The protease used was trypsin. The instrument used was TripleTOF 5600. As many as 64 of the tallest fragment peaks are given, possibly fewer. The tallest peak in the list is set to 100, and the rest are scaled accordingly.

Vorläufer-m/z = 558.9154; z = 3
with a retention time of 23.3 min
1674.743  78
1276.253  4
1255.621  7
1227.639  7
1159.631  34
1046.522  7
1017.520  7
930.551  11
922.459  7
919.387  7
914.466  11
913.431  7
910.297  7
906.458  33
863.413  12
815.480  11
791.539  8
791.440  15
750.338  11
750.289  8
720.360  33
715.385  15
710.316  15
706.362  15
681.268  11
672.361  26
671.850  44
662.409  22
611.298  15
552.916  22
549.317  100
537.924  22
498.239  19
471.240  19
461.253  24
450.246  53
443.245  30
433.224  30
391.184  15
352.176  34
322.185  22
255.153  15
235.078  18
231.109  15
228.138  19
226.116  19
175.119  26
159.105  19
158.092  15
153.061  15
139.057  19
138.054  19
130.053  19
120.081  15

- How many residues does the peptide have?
  The peptide has 13 residues.

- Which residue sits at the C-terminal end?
  Residue: arginine (R).

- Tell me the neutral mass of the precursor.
  The expression (m/z − 1.00728) × 3 evaluates to 1673.724 Da.

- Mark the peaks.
  175.119 → y1 +R
322.185 → y2 +F
450.246 → y3 +Q
549.317 → y4 +V
662.409 → y5 +L
791.440 → y6 +E
906.458 → y7 +D
1159.631 → y9 +PR
235.078 → b2 +M[Oxidation]S
158.092 → y1-NH3
433.224 → y3-NH3
671.850 → y11-H3PO4²⁺
552.916 → parent-H2O³⁺
120.081 → imm. F

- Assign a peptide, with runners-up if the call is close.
    M[Oxidation]SS[Phospho]NPRDELVQFR: 0.98

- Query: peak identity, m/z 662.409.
  The ion y5 accounts for m/z 662.409: the last 5 residues (LVQFR), charge 1+.